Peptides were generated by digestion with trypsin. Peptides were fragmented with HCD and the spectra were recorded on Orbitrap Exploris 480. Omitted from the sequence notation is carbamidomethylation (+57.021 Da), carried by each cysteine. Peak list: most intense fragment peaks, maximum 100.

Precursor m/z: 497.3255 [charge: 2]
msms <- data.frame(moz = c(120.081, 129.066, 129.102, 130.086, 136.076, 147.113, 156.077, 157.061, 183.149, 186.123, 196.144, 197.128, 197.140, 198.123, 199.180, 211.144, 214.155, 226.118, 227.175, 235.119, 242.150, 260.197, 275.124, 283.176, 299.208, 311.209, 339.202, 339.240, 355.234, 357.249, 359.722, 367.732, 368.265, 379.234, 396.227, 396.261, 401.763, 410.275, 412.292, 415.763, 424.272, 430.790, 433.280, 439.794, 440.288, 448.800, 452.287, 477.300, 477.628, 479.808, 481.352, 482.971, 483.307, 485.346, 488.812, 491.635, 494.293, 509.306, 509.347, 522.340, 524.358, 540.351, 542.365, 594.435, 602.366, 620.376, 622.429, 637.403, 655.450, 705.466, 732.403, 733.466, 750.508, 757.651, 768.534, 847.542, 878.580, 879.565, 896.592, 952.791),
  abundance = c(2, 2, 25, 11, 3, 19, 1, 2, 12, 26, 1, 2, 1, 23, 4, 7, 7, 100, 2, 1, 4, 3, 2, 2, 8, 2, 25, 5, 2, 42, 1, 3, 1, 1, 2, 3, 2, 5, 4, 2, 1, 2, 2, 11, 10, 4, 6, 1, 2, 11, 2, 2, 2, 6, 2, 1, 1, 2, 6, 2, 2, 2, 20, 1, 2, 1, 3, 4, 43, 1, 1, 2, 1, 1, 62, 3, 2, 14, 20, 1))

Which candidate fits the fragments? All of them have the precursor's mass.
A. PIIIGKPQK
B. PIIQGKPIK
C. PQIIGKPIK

Candidate C: PQIIGKPIK.

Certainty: 99%
Assignments:
147.11,y1
260.20,y2
357.25,y3
485.35,y4
542.37,y5
655.45,y6
768.53,y7
896.59,y8
448.80,y8++
226.12,b2
339.20,b3
452.29,b4
509.31,b5
637.40,b6
367.73,b7++
847.54,b8
424.27,b8++
129.10,y1-H2O
130.09,y1-NH3
339.24,y3-H2O
879.57,y8-NH3
440.29,y8-NH3++
620.38,b6-NH3
415.76,b8-NH3++
198.12,a2
311.21,a3
488.81,precursor-NH3++
183.15,int PI-CO
186.12,int GK
199.18,int II-CO
211.14,int PI
214.16,int QI-CO
227.18,int II
242.15,int QI
283.18,int GKP
299.21,int IGK
355.23,int QII
396.26,int IGKP
412.29,int IIGK